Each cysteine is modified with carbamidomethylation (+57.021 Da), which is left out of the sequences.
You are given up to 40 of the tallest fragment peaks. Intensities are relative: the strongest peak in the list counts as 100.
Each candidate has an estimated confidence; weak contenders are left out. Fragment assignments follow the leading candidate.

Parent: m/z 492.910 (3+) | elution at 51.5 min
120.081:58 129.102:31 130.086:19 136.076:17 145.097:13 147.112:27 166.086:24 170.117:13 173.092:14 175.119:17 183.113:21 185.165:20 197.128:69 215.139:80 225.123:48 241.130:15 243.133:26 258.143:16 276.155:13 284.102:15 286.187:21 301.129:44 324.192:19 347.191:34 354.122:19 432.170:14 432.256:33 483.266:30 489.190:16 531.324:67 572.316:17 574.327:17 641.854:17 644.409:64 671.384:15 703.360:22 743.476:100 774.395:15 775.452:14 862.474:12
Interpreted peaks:
y1+ +K: 147.112
y2+ +E: 276.155
y3+ +A: 347.191
y6+ +ENI: 703.360
y7+ +A: 774.395
b2+ +YH: 301.129
b3+ +M: 432.170
b4+ +G: 489.190
y1-H2O+: 129.102
y1-NH3+: 130.086
y2-H2O+: 258.143
Y immonium: 136.076
Leading candidate: YHMGITAENIAEK
ID confidence: confident, 99%
Mods: none
Theoretical neutral mass: 1475.7079 Da
Explained intensity: 23%
Cleavages seen: 8 of 12
Peptide ends: one end was not made by the enzyme
Order not shown by the fragments: Y1-H2, I5-T6, E8-I10

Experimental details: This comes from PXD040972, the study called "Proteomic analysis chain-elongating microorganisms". Sample details: organism: Clostridium kluyveri-dominated enrichment culture; material: cell pellet; medium: mineral medium. Peptides were produced with trypsin as the protease. Acquisition details: instrument Q Exactive, fragmentation HCD.